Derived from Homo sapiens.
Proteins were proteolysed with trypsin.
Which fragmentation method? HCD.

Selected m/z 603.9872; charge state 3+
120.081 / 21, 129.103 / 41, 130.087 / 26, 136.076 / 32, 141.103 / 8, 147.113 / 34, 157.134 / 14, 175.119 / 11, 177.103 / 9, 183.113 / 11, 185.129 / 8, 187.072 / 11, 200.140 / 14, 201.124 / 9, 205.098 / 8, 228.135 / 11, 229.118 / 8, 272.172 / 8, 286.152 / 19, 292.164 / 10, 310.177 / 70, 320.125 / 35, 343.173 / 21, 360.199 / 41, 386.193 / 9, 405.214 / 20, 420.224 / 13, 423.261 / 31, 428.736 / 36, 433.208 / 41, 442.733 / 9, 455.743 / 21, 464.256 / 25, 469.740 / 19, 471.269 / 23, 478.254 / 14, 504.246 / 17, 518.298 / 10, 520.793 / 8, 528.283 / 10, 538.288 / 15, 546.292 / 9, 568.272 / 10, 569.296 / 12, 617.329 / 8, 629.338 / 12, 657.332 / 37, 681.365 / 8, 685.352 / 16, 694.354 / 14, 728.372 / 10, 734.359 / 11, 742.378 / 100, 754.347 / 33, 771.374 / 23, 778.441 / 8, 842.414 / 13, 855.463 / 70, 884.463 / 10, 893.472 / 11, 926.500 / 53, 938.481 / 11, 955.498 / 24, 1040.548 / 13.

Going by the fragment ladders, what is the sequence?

A neutral mass of 1808.940 Da follows from the precursor at m/z 603.9872 with charge 3+.

y ions, from the C-terminus, starting at water plus a proton (19.018):
y1 147.113: +128.095 = K
y2 310.177: +163.064 = Y
y3 423.261: +113.084 = L/I
y4 538.288: +115.027 = D
y5 685.352: +147.064 = F
y6 742.378: +57.026 = G
y7 855.463: +113.085 = L/I
y8 926.500: +71.037 = A
Intact peptide (MH+) less the final y ion: 883.45 = a gap, left open

Stepping through the b ions from the N-terminus, beginning from a proton (1.007):
b2 286.152: +285.145 = maybe E + R, or V + W; order not shown
b3 343.173: +57.021 = G
b4 471.269: +128.096 = K
b? 657.332: +186.063 = maybe W, or A + D, or E + G; order not shown
b? 771.374: +114.042 = N
b? 884.463: +113.089 = L/I
b? 955.498: +71.035 = A

Sequence with mass gaps: [285.145 Da]GK[186.063 Da]NLALGFDLYK. Any L could be I.

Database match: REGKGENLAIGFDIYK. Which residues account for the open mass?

285.145 Da is RE, whose residues add up to 285.144.
186.063 Da is GE, whose residues add up to 186.064.
The whole peptide comes to 1808.942 Da, against 1808.940 measured.

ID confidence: 0.99
Explained peaks:
- 120.081: imm F
- 129.103: y1-H2O
- 130.087: y1-NH3
- 136.076: imm Y
- 147.113: y1
- 157.134: int. LA-CO
- 177.103: int. GF-CO
- 185.129: int. LA
- 187.072: int. EG
- 200.140: int. NL-CO
- 201.124: int. DI-CO
- 205.098: int. GF
- 228.135: int. NL
- 229.118: int. DI
- 286.152: b2
- 292.164: y2-H2O
- 310.177: y2
- 320.125: int. GFD
- 343.173: b3
- 386.193: b7++
- 423.261: y3
- 433.208: int. IGFD
- 442.733: b8++
- 469.740: b9-NH3++
- 471.269: b4
- 478.254: b9++
- 538.288: y4
- 629.338: a6
- 657.332: b6
- 685.352: y5
- 694.354: b13++
- 742.378: y6
- 754.347: b7-NH3
- 771.374: b7
- 855.463: y7
- 884.463: b8
- 926.500: y8
- 955.498: b9